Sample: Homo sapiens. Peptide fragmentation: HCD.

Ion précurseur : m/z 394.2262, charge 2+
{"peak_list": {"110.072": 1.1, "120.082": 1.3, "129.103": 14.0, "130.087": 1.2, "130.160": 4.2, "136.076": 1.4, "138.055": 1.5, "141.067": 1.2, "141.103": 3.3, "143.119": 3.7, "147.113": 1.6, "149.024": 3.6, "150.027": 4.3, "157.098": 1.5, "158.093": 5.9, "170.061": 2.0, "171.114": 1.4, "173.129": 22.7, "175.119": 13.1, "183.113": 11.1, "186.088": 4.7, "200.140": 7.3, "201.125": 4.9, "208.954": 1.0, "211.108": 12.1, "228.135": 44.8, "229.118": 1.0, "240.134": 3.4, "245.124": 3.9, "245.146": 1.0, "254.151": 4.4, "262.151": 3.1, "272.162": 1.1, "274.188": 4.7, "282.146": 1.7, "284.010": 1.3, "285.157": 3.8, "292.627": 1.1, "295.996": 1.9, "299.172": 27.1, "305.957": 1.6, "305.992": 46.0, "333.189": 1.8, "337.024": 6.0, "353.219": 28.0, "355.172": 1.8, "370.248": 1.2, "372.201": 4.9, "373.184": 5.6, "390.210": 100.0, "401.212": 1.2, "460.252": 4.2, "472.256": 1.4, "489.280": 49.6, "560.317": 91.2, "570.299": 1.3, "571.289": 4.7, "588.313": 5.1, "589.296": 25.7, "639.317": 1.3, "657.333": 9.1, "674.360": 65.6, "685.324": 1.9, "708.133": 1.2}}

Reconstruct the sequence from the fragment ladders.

For the precursor at m/z 394.2262 in charge state 2+, the neutral mass is 786.438 Da.

y ladder, starting at 19.018 for water plus a proton, read from the C-terminus:
y1 175.119: +156.101 = R
y2 262.151: +87.032 = S
y3 333.189: +71.038 = A
y4 390.210: +57.021 = G
y5 489.280: +99.070 = V
y6 560.317: +71.037 = A
y7 674.360: +114.043 = N
From the last y ion to the intact peptide (MH+): 113.09 = L/I

b ladder from the N-terminus, baseline proton = 1.007:
b2 228.135: +227.128 = possibly A + R, or L/I + N, or Q + V (order not shown)
b3 299.172: +71.037 = A

The matching sequence is INAVGASR, which has a calculated mass of 786.435 Da. Caveat: nothing in these steps tells L from I.

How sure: secure, 99%
Explained peaks: internal VG-CO at 129.103 | internal AV-CO at 143.119 | internal VG at 157.098 | y1-NH3 at 158.093 | internal AV at 171.114 | y1 at 175.119 | internal NA at 186.088 | a2 at 200.140 | b2-NH3 at 211.108 | b2 at 228.135 | y2-NH3 at 245.124 | y5²⁺ at 245.146 | y2 at 262.151 | b3-NH3 at 282.146 | internal NAV at 285.157 | b3 at 299.172 | y3 at 333.189 | y4-H2O at 372.201 | y4-NH3 at 373.184 | y4 at 390.210 | y5-NH3 at 472.256 | y5 at 489.280 | y6 at 560.317 | y7-NH3 at 657.333 | y7 at 674.360